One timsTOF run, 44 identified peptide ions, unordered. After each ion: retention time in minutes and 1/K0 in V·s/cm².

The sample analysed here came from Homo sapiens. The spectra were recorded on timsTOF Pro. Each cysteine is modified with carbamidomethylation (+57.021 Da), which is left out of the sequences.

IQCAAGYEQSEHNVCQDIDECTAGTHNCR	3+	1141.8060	19.4	1.192
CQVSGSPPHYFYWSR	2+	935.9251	24.3	1.154
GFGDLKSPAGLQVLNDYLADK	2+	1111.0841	37.9	1.256
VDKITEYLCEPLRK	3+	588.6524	23.6	0.863
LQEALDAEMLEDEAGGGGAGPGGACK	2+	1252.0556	28.3	1.273
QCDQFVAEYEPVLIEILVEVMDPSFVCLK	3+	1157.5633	48.0	1.149
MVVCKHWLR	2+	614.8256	20.2	0.952
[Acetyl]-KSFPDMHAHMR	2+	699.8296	19.1	1.011
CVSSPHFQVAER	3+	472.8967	14.6	0.857
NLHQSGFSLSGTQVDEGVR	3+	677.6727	21.1	0.976
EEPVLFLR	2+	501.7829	28.0	0.859
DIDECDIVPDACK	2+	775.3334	21.4	1.036
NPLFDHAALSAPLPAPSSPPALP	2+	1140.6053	37.8	1.259
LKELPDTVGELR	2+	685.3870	20.3	1.012
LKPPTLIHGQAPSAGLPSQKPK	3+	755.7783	18.4	1.097
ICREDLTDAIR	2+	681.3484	17.7	1.017
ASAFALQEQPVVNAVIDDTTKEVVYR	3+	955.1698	40.3	1.050
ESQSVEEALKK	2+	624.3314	10.9	0.959
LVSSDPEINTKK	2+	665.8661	10.1	0.997
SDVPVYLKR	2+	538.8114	15.1	0.910
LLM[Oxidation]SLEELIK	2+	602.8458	36.5	0.926
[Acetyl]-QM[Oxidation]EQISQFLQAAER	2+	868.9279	24.7	1.080
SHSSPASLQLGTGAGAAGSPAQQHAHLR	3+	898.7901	15.4	1.133
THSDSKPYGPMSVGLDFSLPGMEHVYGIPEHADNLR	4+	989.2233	35.6	1.148
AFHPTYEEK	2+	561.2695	10.2	0.942
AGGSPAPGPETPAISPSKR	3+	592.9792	13.5	0.908
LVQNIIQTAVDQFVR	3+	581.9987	45.0	0.878
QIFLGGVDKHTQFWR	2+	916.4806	26.6	1.154
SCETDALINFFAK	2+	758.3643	37.7	1.045
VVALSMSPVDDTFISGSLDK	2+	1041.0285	36.4	1.217
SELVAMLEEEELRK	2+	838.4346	30.7	1.138
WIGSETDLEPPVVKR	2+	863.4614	25.2	1.146
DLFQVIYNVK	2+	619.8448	36.9	0.950
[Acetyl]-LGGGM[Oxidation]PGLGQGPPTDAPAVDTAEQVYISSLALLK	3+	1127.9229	45.2	1.124
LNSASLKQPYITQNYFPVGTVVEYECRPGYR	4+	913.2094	33.0	1.076
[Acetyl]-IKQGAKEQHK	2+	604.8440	6.9	0.957
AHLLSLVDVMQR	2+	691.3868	30.5	1.019
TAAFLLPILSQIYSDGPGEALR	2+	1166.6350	47.1	1.267
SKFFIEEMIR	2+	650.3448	29.8	0.980
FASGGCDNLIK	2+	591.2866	16.0	0.922
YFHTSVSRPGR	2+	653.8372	9.7	0.968
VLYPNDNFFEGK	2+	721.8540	27.5	1.056
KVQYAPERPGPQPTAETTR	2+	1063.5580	11.4	1.252
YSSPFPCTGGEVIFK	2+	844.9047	30.9	1.090